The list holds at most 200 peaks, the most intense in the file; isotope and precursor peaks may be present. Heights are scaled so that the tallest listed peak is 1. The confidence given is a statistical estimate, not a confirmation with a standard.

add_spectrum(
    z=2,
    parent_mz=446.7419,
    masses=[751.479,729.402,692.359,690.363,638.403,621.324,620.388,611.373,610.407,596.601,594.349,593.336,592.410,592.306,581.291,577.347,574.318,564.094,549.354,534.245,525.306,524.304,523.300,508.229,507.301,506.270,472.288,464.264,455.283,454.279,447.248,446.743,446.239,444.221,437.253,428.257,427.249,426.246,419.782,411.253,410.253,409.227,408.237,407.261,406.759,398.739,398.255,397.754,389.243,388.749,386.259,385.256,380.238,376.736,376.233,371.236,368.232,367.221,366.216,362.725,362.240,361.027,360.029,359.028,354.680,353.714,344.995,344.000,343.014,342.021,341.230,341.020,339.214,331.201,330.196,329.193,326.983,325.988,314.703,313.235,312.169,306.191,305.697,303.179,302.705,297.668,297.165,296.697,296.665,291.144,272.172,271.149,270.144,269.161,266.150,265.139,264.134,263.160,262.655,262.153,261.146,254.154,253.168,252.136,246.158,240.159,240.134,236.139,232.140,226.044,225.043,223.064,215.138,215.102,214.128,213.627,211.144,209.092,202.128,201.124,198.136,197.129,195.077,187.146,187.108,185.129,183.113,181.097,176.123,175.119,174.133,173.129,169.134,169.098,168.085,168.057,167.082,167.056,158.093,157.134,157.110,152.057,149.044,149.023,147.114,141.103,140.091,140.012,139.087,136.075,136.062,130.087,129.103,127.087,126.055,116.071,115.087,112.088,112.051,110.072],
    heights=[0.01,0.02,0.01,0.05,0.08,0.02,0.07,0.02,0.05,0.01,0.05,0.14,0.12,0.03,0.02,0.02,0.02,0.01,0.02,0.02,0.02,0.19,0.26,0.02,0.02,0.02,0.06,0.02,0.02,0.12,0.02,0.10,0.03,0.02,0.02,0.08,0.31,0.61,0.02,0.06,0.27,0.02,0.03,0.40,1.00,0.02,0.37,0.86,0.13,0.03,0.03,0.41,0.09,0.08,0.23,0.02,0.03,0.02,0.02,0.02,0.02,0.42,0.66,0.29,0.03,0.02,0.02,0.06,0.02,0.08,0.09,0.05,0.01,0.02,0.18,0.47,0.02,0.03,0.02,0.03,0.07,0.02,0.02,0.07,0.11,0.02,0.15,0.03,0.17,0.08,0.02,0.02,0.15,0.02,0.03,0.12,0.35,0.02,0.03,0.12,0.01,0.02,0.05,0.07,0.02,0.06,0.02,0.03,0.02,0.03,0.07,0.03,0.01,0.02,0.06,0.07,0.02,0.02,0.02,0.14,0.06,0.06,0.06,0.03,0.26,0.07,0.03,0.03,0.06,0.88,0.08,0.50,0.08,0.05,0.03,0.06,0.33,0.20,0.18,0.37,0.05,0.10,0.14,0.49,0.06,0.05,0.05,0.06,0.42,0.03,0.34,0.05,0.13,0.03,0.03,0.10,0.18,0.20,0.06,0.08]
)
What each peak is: Imm-R-NH3 at 112.088; y1-H2O at 157.110; a2 at 157.134; y1-NH3 at 158.093; y1 at 175.119; y1 isotope at 176.123; b2 at 185.129; b5-H3PO4²⁺ at 254.154; a3 at 313.235; b3 at 341.230; y5²⁺ at 354.680; y3-NH3 at 368.232; y3 at 385.256; y3 isotope at 386.259; precursor-H3PO4²⁺ at 397.754; precursor-H3PO4²⁺ isotope at 398.255; b4-H3PO4 at 410.253; b4-H3PO4 isotope at 411.253; precursor²⁺ at 446.743; precursor²⁺ isotope at 447.248; y4-H3PO4 at 454.279; y4-H3PO4 isotope at 455.283; b5-H3PO4 at 507.301; b4 at 508.229; y4-H2O at 534.245; b6-H3PO4 at 620.388
Sequence: AIRS[+79.9663]PLR
ID confidence: toss-up

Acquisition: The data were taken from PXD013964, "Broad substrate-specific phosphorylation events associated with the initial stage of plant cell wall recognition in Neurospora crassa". Organism: Neurospora crassa. Sample details: strain: FGSC 2489; genotype: wild type; medium: Vogel's salts, pre-grown on 2% sucrose; treatment: D-galacturonic acid + L-rhamnose; dose: 1 mM each; time: 2 minute; extract: IMAC phosphopeptide enrichment. For digestion, trypsin was used. MS/MS acquired on Q Exactive.